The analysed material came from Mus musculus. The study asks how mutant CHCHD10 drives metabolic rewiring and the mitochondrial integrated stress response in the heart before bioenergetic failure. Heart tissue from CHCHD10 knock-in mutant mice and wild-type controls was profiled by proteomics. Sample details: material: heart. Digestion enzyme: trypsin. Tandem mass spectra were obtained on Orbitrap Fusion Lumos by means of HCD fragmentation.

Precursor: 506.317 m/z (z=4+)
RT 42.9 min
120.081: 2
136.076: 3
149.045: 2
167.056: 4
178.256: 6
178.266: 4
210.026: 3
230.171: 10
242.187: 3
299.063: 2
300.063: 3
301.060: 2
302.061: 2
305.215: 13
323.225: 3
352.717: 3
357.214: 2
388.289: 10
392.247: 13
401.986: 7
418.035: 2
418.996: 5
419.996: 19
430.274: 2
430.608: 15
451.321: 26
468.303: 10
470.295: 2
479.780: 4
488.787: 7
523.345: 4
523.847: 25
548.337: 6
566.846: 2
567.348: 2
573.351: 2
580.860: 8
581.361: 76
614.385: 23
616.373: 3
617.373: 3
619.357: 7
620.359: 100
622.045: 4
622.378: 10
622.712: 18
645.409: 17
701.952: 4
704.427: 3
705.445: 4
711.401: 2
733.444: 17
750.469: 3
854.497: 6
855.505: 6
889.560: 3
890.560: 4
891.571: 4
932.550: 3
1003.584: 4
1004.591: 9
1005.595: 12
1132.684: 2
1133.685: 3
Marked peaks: y1 (451.321), y2 (614.385), y3^2 (523.847), y4^2 (581.361), b6^2 (488.787), b7^3 (470.295), b6-H2O^2 (479.780), int DK(+304.21)Y (711.401), imm(Y) (136.076), tag ion (305.215)
Candidate: SIDLK(+304.21)DK(+304.21)YK(+304.21)
Assignment confidence: 95%
Modified residues: a TMTpro tag on K5, a TMTpro tag on K7 and a TMTpro tag on K9 | Elemental formula: C74[13C]21H159N15[15N]6O25 | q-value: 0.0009 | Protein match: 60 kDa heat shock protein, mitochondrial (Hspd1, P63038) | Residues: 83-91 | Taxon: Mus musculus | Neutral mass: 2021.239 Da